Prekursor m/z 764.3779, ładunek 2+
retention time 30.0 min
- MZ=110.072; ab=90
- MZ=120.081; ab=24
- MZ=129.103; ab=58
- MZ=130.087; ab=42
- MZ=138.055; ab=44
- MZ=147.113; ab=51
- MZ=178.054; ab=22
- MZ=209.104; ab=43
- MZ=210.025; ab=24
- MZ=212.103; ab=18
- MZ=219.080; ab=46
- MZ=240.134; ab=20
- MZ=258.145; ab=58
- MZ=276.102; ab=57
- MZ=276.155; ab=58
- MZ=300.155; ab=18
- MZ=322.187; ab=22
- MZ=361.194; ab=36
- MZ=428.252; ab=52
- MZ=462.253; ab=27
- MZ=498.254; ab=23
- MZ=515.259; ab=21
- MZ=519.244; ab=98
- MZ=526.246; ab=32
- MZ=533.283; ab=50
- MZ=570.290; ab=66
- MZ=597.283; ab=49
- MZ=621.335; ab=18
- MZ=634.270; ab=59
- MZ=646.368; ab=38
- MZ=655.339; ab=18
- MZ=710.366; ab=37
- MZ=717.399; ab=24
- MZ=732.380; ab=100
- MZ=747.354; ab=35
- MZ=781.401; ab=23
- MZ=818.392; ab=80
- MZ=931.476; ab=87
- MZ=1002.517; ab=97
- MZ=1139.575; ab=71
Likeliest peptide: AM(+15.99)GIHAIAIDGGEEK (confident, 99%)
Mods: oxidation on M2 | Formula: C64H106N18O23S | Monoisotopic mass: 1526.7399 Da | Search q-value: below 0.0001 | Species: Gibberella zeae
Explained peaks:
imm H: 110.072
y1-H2O: 129.103
y1-NH3: 130.087
y1: 147.113
int. HA: 209.104
b3-CH4SO: 212.103
b2: 219.080
y2-H2O: 258.145
b3: 276.102
y2: 276.155
int. AID: 300.155
int. IHA: 322.187
a5: 498.254
y5: 519.244
b5: 526.246
b6-CH4SO: 533.283
y11++: 570.290
b6: 597.283
y6: 634.270
b7-CH4SO: 646.368
y13++: 655.339
b7: 710.366
prec-CH4SO++: 732.380
y7: 747.354
b8: 781.401
y8: 818.392
y9: 931.476
y10: 1002.517
y11: 1139.575

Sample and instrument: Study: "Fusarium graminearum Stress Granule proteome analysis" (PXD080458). The sample analysed here came from Fusarium graminearum. The sample: extract: stress granule-enriched fraction. The protease here was trypsin. Mass spectrometer: Q Exactive.